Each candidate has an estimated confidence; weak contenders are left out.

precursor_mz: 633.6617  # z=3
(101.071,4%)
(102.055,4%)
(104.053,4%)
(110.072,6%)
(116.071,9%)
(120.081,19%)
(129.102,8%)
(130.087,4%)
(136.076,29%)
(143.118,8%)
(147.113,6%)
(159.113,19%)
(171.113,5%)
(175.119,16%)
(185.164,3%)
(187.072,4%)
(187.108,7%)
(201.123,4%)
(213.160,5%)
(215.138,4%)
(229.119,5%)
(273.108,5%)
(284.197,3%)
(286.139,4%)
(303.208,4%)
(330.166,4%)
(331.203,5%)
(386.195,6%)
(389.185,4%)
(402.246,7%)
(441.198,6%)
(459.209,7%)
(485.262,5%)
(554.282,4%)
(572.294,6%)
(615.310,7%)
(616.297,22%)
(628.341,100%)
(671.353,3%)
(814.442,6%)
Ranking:
1. SVE(me)ELVADLDSVPENIR 80%
2. SVEE(me)LVADLDSVPENIR 5%
The site of the modification is ambiguous.
Fragment ions, assuming the first:
- imm. E, 102.055
- internal VA-CO, 143.118
- a2, 159.113
- internal VA, 171.113
- y1, 175.119
- internal LV-CO, 185.164
- internal AD, 187.072
- b2, 187.108
- internal DL-CO, 201.123
- internal LV, 213.160
- internal DL, 229.119
- internal E(me)E, 273.108
- internal LVA, 284.197
- internal VAD, 286.139
- b3, 330.166
- internal E(me)EL, 386.195
- y3, 402.246
- b4-H2O, 441.198
- b4, 459.209
- internal VE(me)EL, 485.262
- b5-H2O, 554.282
- b5, 572.294
- y5, 628.341
- y7, 814.442

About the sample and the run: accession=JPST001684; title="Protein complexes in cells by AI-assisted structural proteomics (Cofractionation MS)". Material from Bacillus subtilis subsp. subtilis str. 168 was analysed. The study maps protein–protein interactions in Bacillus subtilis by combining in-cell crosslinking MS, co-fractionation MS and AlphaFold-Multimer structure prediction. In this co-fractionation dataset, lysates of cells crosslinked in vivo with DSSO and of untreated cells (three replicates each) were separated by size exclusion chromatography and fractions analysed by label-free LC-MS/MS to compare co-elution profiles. Recorded for this sample: strain: 168. Enzymatic digestion was performed using trypsin. Mass spectrometer: Q Exactive.